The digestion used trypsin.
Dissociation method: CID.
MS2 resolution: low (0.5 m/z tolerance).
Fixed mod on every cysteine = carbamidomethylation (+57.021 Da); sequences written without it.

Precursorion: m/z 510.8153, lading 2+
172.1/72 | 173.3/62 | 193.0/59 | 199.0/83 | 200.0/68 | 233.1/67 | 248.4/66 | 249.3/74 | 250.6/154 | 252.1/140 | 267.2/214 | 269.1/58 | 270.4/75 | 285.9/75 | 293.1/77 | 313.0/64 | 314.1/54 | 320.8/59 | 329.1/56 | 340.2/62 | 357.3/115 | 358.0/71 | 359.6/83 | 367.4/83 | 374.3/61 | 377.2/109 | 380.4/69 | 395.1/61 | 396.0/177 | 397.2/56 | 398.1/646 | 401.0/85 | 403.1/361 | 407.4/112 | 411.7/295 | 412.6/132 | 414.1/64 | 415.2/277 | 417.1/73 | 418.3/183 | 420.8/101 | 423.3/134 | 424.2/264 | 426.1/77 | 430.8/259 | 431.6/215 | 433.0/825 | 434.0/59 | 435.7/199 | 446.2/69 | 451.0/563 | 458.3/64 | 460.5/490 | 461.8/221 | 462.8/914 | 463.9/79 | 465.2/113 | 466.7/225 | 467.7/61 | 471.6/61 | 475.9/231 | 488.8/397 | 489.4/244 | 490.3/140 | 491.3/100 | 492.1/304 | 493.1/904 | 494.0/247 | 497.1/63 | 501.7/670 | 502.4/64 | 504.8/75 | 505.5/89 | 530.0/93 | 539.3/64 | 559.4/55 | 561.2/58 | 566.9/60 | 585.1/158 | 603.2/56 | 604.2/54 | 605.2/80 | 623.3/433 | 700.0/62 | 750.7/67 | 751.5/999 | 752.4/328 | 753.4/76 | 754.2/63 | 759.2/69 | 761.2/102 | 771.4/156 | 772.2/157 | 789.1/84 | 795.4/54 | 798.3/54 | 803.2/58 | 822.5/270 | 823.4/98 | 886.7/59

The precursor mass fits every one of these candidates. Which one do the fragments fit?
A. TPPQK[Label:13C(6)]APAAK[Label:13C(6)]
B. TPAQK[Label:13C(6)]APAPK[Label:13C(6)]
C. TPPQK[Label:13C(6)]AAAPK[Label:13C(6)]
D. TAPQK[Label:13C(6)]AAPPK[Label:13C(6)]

The peptide is TPAQK[Label:13C(6)]APAPK[Label:13C(6)] (B). Matched b and y ions stand at 6 for A, 16 for B, 10 for C and 12 for D.

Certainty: firm
Labelled peaks: 751.5 = y7; 501.7 = prec-H2O^2; 398.1 = b4; 460.5 = y9^2; 623.3 = y6; 752.4 = y7 M+1; 411.7 = y8^2; 822.5 = y8; 489.4 = y5; 418.3 = y4; 771.4 = b8; 252.1 = b3-H2O; 823.4 = y8 M+1; 199.0 = b2; 233.1 = y2-NH3; 603.2 = b6